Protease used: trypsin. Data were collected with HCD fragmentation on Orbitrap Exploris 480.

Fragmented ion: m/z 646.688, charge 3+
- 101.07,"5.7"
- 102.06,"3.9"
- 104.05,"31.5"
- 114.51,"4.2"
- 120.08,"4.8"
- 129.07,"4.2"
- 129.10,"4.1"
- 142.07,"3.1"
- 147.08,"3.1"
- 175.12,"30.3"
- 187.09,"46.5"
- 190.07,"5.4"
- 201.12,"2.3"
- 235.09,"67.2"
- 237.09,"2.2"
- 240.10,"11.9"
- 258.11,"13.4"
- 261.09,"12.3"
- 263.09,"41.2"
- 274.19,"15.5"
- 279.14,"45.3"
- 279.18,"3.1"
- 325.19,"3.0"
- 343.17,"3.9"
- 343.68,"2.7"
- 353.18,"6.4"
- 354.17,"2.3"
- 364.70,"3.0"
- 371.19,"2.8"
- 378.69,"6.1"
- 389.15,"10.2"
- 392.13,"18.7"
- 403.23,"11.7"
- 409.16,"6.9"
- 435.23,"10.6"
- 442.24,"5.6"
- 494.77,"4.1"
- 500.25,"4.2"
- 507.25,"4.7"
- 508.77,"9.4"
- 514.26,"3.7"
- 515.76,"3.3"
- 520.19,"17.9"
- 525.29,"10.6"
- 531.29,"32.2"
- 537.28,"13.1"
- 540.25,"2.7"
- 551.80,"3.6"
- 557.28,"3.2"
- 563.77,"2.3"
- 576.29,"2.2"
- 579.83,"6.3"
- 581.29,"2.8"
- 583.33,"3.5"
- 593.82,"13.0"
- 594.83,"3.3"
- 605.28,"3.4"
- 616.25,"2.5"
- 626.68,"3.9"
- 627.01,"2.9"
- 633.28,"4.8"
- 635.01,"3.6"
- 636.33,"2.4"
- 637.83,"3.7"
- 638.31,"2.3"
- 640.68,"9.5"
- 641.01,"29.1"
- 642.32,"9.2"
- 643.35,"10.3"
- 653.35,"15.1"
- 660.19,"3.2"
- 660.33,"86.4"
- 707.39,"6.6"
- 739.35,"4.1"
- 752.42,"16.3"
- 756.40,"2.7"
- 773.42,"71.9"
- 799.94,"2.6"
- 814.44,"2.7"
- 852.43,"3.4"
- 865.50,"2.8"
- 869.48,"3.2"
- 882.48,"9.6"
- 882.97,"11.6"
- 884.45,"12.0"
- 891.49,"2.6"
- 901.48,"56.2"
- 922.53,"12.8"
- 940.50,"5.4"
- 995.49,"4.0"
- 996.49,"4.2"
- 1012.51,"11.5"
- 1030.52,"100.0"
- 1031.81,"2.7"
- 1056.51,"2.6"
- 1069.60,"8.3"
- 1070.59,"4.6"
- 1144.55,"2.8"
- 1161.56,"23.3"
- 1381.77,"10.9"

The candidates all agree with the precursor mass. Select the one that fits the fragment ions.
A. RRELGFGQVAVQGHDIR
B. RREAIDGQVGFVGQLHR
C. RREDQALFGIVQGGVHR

C fits best. Matched b and y ions: 4 for A, 3 for B and 20 for C.

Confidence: very high, 99%
Fragment assignments: y1 +R at 175.12 | y5 at 525.29 | y6 +Q at 653.35 | y7 +V at 752.42 | y8 +I at 865.50 | y9 +G at 922.53 | y10 +F at 1069.60 | y13 +QAL at 1381.77 | y16++ +RED at 891.49 | b4 at 557.28 | b4++ at 279.14 | b5++ +Q at 343.17 | b6++ +A at 378.69 | b7++ +L at 435.23 | b8++ +F at 508.77 | b9++ +G at 537.28 | b10++ +I at 593.82 | b11++ +V at 643.35 | b12++ +Q at 707.39 | b16++ at 882.48 | y6-NH3 at 636.33 | y11-NH3++ at 583.33 | y16-NH3++ at 882.97 | b4-NH3 at 540.25 | b6-NH3 at 739.35 | b7-NH3 at 852.43 | b8-NH3++ at 500.25 | b9-NH3 at 1056.51 | precursor-H2O+++ at 640.68 | precursor-NH3+++ at 641.01 | imm. Q at 101.07 | imm. E at 102.06 | imm. F at 120.08
Probably co-isolated: MMEQIEQEVR/2 at m/z 646.81, with b2 at 263.09 | y2 at 274.19 | b3 at 392.13 | y3 at 403.23 | b4 at 520.19 | y4 at 531.29 | b5 at 633.28 | y5 at 660.33 | y6 at 773.42 | y7 at 901.48 | y8 at 1030.52 | y9 at 1161.56